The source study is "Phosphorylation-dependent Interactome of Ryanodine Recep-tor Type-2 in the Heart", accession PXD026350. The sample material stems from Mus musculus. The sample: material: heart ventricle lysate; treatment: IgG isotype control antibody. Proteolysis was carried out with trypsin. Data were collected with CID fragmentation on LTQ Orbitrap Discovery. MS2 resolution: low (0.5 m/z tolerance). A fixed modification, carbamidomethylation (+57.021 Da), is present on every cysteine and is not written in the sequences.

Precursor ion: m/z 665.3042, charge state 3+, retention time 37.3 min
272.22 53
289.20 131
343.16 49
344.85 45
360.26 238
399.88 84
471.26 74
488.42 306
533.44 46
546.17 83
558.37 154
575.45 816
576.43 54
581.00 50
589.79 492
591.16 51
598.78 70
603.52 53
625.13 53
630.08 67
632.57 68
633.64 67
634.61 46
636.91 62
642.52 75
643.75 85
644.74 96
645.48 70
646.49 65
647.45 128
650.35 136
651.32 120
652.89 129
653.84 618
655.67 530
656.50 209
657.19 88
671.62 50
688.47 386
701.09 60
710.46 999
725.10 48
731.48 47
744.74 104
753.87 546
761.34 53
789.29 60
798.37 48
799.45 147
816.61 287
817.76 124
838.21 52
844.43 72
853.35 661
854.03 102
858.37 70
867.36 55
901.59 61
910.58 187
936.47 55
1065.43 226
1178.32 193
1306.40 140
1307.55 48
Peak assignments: y2-NH3 = 272.22, y2 = 289.20, y3-NH3 = 343.16, y6++ = 344.85, y3 = 360.26, y4-NH3 = 471.26, y4 = 488.42, b9++ = 533.44, b5 = 546.17, y5-NH3 = 558.37, y5 = 575.45, y5 isotope = 576.43, b10++ = 589.79, y10++ = 603.52, b11-H2O++ = 644.74, b11++ = 653.84, y6 = 688.47, b12++ = 710.46, y12++ = 725.10, b13++ = 753.87, a7 = 761.34, b7 = 789.29, y7-NH3 = 799.45, y7 = 816.61, y7 isotope = 817.76, b15-H2O++ = 844.43, b15++ = 853.35, b16-H2O++ = 901.59, b16++ = 910.58, b8 = 936.47, b9 = 1065.43, b10 = 1178.32, b11 = 1306.40, b11 isotope = 1307.55
Best match: MEGDLNEM[+15.9949]EIQLSQANR, probability 99%
PTMs: oxidation on M8; Monoisotopic mass: 1992.8881 Da; Share of listed intensity explained: 73%; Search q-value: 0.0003; Observed mass: 1992.891 Da